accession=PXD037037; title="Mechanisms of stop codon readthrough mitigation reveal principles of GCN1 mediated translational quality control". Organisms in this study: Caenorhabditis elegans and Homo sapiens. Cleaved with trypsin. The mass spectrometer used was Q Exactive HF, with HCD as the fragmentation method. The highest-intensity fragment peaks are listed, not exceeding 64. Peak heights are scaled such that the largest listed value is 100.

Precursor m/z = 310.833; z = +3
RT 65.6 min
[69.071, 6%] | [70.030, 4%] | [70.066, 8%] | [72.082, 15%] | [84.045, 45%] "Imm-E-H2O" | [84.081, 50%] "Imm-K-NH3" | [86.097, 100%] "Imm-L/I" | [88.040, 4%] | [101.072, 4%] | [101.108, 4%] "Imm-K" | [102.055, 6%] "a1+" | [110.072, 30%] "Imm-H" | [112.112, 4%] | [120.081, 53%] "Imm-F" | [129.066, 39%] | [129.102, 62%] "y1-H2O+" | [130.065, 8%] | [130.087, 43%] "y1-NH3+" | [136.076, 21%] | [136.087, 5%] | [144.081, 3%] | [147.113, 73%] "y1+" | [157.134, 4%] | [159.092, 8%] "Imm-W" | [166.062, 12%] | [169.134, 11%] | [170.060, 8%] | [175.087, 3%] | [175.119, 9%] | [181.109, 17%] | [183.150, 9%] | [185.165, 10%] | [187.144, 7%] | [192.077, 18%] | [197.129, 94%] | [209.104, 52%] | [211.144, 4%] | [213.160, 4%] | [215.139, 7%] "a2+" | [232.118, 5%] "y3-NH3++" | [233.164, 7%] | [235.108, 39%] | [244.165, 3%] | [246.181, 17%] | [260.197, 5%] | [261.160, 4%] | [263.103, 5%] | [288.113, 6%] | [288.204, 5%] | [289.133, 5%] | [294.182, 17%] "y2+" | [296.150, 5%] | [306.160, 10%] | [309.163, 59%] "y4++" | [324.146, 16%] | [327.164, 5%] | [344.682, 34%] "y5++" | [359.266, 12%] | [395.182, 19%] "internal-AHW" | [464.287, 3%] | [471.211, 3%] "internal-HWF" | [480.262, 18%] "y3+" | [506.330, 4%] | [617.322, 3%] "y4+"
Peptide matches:
* EIAHWFK (prob. 0.99)
Modified residues: none | Elemental formula: C46H63N11O10 | Cleavages seen: 5 of 6 | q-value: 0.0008 | Protein match: Nucleoside diphosphate kinase (ndk-1, Q93576) | Organism: Caenorhabditis elegans